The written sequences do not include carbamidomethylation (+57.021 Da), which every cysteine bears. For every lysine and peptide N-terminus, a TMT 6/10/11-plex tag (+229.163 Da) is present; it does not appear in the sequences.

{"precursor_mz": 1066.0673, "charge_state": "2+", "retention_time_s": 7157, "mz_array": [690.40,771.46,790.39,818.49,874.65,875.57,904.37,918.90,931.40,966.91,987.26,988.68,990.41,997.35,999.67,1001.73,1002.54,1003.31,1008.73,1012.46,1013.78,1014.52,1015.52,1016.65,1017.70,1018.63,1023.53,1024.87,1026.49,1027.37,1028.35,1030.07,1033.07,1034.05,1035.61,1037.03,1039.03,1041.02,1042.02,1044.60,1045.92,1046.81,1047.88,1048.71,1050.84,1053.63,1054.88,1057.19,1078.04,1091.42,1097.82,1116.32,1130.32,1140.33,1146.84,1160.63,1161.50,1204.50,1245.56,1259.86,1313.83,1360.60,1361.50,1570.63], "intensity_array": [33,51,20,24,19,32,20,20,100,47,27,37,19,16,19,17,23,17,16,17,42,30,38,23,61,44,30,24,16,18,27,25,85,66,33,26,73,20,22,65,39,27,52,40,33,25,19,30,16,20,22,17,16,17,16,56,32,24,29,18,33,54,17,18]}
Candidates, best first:
1. SLMEQGIQEDEQLLLR, probability 99%
Theoretical neutral mass: 2130.1194 Da | Bond coverage: 8 of 15 | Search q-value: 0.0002 | Precursor neutral mass: 2130.120 Da | Residues whose order the peaks leave open: S1-M3, E11-R16
Fragment assignments: 1360.60 = b10 | 771.46 = y6 | 1015.52 = y8 | 988.68 = b7 | 1313.83 = y11 | 690.40 = b4 | 875.57 = b6 | 1057.19 = precursor-18^2 | 1245.56 = b9 | 818.49 = b5 | 1016.65 = y8 iso1 | 790.39 = a5 | 1570.63 = y13 | 1361.50 = b10 iso1

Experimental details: Sample from Homo sapiens. Conditions of this sample: fraction: 17. Cleavage enzyme: trypsin. Peptides were fragmented with CID and the spectra were recorded on Orbitrap Fusion Lumos. Fragment masses are of low resolution, good to about 0.5 m/z.